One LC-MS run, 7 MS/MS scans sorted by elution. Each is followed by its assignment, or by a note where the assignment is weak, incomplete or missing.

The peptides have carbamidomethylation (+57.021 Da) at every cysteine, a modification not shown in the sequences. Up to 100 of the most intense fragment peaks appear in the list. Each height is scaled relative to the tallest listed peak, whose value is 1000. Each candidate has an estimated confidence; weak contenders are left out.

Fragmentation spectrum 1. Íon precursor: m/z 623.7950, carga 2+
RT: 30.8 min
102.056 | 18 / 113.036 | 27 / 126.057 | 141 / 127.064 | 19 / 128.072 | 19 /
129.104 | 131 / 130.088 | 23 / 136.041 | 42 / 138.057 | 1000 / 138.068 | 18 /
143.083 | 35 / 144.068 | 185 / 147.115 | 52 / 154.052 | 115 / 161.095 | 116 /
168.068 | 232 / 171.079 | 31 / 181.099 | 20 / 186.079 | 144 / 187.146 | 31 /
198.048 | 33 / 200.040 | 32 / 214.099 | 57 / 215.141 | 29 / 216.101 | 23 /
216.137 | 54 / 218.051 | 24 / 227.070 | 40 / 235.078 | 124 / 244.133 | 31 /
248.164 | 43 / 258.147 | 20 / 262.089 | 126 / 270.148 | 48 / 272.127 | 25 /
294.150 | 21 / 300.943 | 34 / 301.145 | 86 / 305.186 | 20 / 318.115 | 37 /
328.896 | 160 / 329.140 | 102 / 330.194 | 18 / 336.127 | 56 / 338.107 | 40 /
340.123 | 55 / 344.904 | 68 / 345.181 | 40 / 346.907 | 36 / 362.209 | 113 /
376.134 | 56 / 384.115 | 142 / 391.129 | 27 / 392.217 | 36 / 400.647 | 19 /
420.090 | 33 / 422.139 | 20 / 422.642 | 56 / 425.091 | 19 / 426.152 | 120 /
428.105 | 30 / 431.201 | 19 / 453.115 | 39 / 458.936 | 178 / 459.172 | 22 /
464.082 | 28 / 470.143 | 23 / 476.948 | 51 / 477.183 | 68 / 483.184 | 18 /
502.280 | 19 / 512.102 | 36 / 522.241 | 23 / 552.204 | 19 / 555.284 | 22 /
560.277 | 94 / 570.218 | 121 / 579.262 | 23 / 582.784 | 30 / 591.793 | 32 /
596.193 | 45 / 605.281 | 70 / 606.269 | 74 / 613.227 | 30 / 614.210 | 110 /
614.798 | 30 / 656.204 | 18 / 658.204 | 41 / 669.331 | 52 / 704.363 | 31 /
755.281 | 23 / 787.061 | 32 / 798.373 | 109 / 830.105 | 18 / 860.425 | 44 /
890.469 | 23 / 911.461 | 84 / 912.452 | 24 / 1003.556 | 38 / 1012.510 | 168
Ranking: {"SM[+15.9949]TLENYSSAK": 0.90}
Fragment matches:
147.12: y_1
305.19: y_3
392.22: y_4
555.28: y_5
669.33: y_6
798.37: y_7
911.46: y_8
1012.51: y_9
235.08: b_2
336.13: b_3
129.10: y_1-H2O
130.09: y_1-NH3
171.08: b_2-CH4SO
272.13: b_3-CH4SO
318.12: b_3-H2O
431.20: b_4-H2O
591.79: parent-CH4SO(2+)
102.06: Imm-E

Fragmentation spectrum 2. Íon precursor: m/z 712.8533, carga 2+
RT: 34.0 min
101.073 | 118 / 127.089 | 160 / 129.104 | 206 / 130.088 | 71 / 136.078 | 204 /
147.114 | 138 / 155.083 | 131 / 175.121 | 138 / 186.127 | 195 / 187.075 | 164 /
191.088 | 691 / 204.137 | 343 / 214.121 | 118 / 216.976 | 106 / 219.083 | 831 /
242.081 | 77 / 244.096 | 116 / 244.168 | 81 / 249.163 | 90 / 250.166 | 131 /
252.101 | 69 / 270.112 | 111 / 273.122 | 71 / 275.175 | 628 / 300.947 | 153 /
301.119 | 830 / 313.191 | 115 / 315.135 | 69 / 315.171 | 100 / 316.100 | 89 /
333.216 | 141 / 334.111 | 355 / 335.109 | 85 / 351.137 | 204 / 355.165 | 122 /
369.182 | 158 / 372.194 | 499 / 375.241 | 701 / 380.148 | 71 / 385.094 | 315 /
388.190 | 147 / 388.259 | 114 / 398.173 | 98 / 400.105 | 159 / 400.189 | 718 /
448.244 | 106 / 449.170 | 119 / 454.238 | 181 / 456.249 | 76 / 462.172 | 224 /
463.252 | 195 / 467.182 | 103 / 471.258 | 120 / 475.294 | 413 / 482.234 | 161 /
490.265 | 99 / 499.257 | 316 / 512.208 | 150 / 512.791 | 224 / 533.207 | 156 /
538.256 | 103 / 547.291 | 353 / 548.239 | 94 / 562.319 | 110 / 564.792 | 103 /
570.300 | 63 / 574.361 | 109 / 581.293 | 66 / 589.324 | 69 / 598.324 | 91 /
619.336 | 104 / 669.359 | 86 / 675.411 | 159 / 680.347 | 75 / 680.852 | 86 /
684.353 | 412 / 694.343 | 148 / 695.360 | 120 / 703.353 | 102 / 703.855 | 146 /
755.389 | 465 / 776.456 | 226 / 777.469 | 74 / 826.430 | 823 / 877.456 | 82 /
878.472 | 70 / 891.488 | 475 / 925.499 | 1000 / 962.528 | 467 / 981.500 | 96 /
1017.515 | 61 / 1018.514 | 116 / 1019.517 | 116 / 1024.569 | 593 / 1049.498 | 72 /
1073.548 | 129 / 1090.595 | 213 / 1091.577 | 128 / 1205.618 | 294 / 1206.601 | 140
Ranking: {"M[+15.9949]ADQADTTVSIAGK selected as M+1": 0.99}
Fragment matches:
147.11: y_1
204.14: y_2
275.18: y_3
388.26: y_4
475.29: y_5
574.36: y_6
675.41: y_7
776.46: y_8
891.49: y_9
962.53: y_10
1090.60: y_11
1205.62: y_12
219.08: b_2
334.11: b_3
462.17: b_4
533.21: b_5
129.10: y_1-H2O
130.09: y_1-NH3
186.13: y_2-H2O
1073.55: y_11-NH3
155.08: b_2-CH4SO
270.11: b_3-CH4SO
316.10: b_3-H2O
398.17: b_4-CH4SO
191.09: a_2
680.35: parent-CH4SO(2+)
703.35: parent-H2O(2+)
315.14: int. ADQ
101.07: Imm-Q
680.85: parent-CH4SO(2+) iso1
703.86: parent-H2O(2+) iso1

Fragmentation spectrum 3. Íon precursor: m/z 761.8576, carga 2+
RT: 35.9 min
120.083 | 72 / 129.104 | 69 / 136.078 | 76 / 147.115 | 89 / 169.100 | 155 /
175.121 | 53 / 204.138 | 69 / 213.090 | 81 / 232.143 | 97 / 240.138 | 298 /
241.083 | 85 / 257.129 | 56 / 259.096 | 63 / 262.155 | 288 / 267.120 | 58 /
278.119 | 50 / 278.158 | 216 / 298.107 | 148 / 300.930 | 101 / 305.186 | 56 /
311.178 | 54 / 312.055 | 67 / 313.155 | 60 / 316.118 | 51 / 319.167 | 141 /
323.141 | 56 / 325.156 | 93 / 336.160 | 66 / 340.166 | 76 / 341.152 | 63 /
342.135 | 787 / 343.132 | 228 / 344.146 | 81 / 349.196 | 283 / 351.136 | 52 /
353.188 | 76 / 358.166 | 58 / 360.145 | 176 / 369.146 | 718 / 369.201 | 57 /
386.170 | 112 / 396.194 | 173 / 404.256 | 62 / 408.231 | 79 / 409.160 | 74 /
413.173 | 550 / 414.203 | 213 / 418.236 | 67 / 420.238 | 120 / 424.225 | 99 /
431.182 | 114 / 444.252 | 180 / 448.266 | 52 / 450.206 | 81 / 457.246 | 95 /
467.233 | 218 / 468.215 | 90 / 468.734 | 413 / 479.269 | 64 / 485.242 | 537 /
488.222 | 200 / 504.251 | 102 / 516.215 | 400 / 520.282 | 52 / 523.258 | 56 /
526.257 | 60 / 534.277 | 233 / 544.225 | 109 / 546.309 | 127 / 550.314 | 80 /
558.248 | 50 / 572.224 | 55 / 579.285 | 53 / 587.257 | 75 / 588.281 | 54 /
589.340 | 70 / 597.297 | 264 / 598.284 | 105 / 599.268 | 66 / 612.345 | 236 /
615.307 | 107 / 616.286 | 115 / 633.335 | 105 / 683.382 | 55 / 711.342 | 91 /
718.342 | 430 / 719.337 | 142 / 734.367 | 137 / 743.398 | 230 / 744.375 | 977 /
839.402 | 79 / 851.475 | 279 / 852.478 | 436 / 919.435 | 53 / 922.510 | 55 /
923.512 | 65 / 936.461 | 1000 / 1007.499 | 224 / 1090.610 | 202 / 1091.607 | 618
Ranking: {"EGE[-18.0106]AFAPGANPMHGR": 0.40, "E[-18.0106]GEAFAPGANPMHGR": 0.40}
Same sequence; the site is what is uncertain.
Fragment matches (first sequence):
175.12: y_1
232.14: y_2
369.20: y_3
597.30: y_5
711.34: y_6
839.40: y_8
936.46: y_9
468.73: y_9(2+)
1007.50: y_10
504.25: y_10(2+)
298.11: b_3
369.15: b_4
516.22: b_5
587.26: b_6
919.44: y_9-NH3
351.14: b_4-H2O
341.15: a_4
488.22: a_5
340.17: int. PGAN
120.08: Imm-F

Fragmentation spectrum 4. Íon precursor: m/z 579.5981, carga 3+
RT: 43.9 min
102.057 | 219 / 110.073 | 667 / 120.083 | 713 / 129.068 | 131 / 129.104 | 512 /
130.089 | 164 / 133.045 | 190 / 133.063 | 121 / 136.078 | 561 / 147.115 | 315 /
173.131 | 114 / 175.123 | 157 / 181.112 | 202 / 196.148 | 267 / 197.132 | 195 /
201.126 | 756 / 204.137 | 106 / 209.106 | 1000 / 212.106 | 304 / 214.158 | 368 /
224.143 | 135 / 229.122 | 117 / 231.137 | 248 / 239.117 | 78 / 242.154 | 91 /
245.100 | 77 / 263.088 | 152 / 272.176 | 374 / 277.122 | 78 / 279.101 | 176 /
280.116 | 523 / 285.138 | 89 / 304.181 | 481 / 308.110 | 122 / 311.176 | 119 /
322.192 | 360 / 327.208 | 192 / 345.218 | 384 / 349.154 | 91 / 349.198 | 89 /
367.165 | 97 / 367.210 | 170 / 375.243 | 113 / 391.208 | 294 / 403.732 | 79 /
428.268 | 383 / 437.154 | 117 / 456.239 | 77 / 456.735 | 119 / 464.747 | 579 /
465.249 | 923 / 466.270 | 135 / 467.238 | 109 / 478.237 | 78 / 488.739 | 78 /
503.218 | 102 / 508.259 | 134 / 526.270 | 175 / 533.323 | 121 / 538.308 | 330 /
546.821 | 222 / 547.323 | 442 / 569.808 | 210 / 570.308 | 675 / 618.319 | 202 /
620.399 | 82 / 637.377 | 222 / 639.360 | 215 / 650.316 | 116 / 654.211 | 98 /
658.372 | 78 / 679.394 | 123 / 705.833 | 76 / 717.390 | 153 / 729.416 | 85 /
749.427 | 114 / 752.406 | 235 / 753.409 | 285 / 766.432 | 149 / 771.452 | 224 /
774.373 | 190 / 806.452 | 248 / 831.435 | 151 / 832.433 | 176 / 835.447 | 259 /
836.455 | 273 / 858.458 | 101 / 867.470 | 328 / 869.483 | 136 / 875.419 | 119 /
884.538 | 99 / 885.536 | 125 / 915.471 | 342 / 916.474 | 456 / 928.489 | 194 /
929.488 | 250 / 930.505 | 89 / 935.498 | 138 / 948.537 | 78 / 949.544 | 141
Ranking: {"CFECGFEGEFKPTK selected as M+1": 0.95}
Fragment matches:
147.12: y_1
345.22: y_3
749.43: y_6
806.45: y_7
403.73: y_7(2+)
935.50: y_8
650.32: y_11(2+)
308.11: b_2
437.15: b_3
654.21: b_5
129.10: y_1-H2O
130.09: y_1-NH3
231.14: y_2-NH3
327.21: y_3-H2O
705.83: y_12-H2O(2+)
133.05: a_1
280.12: a_2
102.06: Imm-E
120.08: Imm-F

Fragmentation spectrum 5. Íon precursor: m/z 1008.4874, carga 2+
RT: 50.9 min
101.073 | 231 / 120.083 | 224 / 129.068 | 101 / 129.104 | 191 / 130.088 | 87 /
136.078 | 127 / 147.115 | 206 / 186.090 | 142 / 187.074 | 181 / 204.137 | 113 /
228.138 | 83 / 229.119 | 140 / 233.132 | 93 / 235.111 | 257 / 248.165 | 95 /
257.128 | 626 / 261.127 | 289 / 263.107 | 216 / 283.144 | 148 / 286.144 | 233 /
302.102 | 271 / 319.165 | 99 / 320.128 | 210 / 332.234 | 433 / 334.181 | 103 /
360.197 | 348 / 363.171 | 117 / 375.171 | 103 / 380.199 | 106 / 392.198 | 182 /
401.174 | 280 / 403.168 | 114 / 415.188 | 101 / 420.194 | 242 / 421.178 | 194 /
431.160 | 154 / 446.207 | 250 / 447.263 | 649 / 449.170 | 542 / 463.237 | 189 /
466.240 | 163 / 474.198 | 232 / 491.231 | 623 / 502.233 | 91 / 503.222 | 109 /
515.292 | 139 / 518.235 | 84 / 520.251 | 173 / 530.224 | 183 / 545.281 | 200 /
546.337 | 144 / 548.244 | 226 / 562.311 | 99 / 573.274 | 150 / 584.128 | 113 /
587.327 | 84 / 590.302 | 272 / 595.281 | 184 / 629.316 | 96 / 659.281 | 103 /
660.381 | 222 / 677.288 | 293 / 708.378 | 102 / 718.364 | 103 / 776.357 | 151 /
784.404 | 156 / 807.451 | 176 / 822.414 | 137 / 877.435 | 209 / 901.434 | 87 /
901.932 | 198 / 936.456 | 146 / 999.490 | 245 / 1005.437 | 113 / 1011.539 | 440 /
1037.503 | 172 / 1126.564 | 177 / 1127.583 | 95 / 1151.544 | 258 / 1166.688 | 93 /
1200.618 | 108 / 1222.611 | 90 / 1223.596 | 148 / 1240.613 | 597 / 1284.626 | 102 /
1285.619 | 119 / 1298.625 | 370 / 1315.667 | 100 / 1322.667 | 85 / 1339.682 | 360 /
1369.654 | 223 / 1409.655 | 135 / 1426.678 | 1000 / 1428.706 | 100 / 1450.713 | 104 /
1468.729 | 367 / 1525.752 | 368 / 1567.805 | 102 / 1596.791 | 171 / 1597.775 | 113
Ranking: {"AGQYAVGAFNTNNLEW[+31.9898]TK": 0.90}
Fragment matches:
147.12: y_1
248.17: y_2
466.24: y_3
595.28: y_4
822.41: y_6
936.46: y_7
1037.50: y_8
1151.54: y_9
1298.63: y_10
1369.65: y_11
1426.68: y_12
1525.75: y_13
1596.79: y_14
129.07: b_2
257.13: b_3
420.19: b_4
491.23: b_5
590.30: b_6
718.36: b_8
129.10: y_1-H2O
130.09: y_1-NH3
1409.66: y_12-NH3
403.17: b_4-NH3
573.27: b_6-NH3
629.32: b_7-H2O
101.07: a_2
392.20: a_4
463.24: a_5
562.31: a_6
999.49: parent-H2O(2+)
228.14: int. AVG
334.18: int. YAV
363.17: int. QYA
431.16: int. EW[+31.9898]T-H2O
449.17: int. EW[+31.9898]T
120.08: Imm-F
136.08: Imm-Y

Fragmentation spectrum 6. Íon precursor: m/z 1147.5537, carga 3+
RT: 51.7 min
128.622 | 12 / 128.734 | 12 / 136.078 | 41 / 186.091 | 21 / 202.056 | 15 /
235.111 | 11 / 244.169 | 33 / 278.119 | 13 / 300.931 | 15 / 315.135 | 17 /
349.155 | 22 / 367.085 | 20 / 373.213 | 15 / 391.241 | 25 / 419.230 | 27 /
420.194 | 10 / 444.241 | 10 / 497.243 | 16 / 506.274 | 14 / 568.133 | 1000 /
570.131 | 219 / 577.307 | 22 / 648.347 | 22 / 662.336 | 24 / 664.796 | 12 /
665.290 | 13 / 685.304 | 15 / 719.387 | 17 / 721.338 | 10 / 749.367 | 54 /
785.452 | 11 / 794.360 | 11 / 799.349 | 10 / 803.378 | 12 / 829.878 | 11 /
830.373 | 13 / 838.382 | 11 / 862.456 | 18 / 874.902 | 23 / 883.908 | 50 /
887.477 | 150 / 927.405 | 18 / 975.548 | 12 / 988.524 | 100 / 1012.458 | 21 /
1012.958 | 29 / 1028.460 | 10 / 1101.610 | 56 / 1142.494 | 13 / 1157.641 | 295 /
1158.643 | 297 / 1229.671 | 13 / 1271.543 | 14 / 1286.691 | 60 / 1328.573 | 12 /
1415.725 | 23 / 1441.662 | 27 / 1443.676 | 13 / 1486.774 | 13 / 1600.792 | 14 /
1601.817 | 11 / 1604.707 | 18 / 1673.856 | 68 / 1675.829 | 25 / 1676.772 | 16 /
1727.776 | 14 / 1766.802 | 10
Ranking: {"SSMEHLNQTNEGLYAYNAEGQLTPAAAADFPK selected as M+2": 0.85, "SSMEHLNQTNEGLYAYN[+0.9840]AEGQLTPAAAADFPK selected as M+1": 0.10}
Deamidation and a 13C precursor both add about 1 Da.
Fragment matches (first sequence):
244.17: y_2
391.24: y_3
506.27: y_4
577.31: y_5
648.35: y_6
719.39: y_7
887.48: y_9
444.24: y_9(2+)
988.52: y_10
1101.61: y_11
1229.67: y_12
1286.69: y_13
1415.73: y_14
1486.77: y_15
1600.79: y_16
685.30: b_6
799.35: b_7
927.41: b_8
1028.46: b_9
1142.49: b_10
1271.54: b_11
1328.57: b_12
664.80: b_12(2+)
1441.66: b_13
721.34: b_13(2+)
1604.71: b_14
838.38: b_15(2+)
1012.46: b_18(2+)
794.36: b_14-NH3(2+)
829.88: b_15-NH3(2+)
278.12: a_3
315.14: int. NAE
349.16: int. AYN
420.19: int. AYNA
497.24: int. PAAAAD
136.08: Imm-Y
830.37: b_15-NH3(2+) iso1
1012.96: b_18(2+) iso1

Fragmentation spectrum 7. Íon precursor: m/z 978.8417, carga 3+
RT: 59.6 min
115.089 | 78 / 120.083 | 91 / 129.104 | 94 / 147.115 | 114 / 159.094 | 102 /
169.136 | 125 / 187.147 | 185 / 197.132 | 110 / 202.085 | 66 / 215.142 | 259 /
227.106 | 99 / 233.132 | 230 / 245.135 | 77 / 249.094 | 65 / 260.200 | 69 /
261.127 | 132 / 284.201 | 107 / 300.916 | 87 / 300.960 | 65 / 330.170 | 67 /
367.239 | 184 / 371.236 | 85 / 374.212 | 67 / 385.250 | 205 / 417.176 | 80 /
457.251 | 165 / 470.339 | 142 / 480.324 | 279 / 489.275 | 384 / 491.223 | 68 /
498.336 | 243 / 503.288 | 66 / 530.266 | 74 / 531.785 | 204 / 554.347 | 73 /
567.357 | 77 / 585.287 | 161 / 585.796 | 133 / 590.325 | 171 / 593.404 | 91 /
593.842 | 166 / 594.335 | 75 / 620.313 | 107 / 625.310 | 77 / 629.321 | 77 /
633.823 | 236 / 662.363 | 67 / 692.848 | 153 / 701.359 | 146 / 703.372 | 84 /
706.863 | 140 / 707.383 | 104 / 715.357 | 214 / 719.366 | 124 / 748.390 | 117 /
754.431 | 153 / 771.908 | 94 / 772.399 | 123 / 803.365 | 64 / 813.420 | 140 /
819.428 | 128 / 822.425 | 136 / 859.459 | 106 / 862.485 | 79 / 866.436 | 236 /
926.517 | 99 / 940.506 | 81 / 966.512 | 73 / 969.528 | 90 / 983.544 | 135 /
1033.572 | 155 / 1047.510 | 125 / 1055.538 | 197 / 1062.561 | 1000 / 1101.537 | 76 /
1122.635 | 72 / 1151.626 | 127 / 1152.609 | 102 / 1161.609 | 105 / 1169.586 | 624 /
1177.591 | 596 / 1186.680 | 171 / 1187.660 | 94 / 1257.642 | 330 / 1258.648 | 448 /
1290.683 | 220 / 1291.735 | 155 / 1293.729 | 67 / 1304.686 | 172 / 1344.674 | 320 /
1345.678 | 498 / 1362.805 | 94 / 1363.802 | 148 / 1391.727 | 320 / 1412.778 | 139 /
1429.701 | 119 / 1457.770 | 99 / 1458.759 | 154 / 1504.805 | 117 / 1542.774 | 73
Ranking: {"RLGVQAEWDNPYITLDPVFESNEIK selected as M+1": 0.99}
Fragment matches:
147.12: y_1
260.20: y_2
503.29: y_4
590.33: y_5
719.37: y_6
866.44: y_7
1062.56: y_9
531.79: y_9(2+)
1177.59: y_10
1290.68: y_11
1391.73: y_12
1504.81: y_13
554.35: b_5
754.43: b_7
940.51: b_8
1055.54: b_9
1169.59: b_10
633.82: b_11(2+)
1429.70: b_12
715.36: b_12(2+)
1542.77: b_13
771.91: b_13(2+)
822.43: b_14(2+)
129.10: y_1-H2O
371.24: y_3-H2O
701.36: y_6-H2O
625.31: b_11-NH3(2+)
813.42: b_14-H2O(2+)
330.17: int. TLD
374.21: int. PYI
703.37: int. PYITLD
120.08: Imm-F
159.09: Imm-W

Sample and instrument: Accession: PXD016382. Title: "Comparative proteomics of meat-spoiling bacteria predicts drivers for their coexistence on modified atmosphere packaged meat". Experimental condition: material: bacterial cells; medium: meat simulation medium; time: exponential growth phase. Peptides were generated by digestion with trypsin. The instrument was Q Exactive HF-X, and the fragmentation method was HCD.